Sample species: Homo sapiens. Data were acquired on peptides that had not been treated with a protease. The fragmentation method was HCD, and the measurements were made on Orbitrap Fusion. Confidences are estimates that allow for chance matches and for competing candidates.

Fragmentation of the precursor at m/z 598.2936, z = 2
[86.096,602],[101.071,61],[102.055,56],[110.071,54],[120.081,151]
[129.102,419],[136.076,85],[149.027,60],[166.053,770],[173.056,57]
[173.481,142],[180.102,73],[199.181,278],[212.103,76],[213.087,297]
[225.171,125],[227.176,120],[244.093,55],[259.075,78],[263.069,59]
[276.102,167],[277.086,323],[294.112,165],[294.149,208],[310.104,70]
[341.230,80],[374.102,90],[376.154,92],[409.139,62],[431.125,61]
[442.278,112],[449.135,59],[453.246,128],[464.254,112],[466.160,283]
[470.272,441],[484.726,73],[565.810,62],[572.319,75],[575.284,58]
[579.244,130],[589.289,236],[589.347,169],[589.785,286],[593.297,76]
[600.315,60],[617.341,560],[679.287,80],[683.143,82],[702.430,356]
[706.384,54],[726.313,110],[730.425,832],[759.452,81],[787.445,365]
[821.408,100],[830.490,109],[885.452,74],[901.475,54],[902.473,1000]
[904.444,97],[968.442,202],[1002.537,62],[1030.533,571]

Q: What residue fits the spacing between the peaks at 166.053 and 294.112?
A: The separation is 128.059, consistent with glutamine (Q) at residue mass 128.059.

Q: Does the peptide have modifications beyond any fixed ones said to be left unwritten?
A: Yes. What should be reported: oxidation on M10.

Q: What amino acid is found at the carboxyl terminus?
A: Residue: methionine (M).

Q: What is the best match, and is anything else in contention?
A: RLAEFLGDQM[Oxidation] 99%

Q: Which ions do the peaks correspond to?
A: 86.096 is immonium L/I, 101.071 is immonium Q, 102.055 is immonium E, 120.081 is immonium F, 166.053 is y1, 173.056 is int. GD, 244.093 is int. DQ, 276.102 is y2-H2O, 277.086 is y2-NH3, 294.112 is y2, 341.230 is b3, 409.139 is y3, 442.278 is a4, 449.135 is y4-NH3, 453.246 is b4-NH3, 466.160 is y4, 470.272 is b4, 579.244 is y5, 589.289 is parent-H2O^2, 589.347 is a5, 589.785 is parent-NH3^2, 600.315 is b5-NH3, 617.341 is b5, 702.430 is a6, 726.313 is y6, 730.425 is b6, 759.452 is a7, 787.445 is b7, 885.452 is b8-NH3, 902.473 is b8, 1002.537 is a9, 1030.533 is b9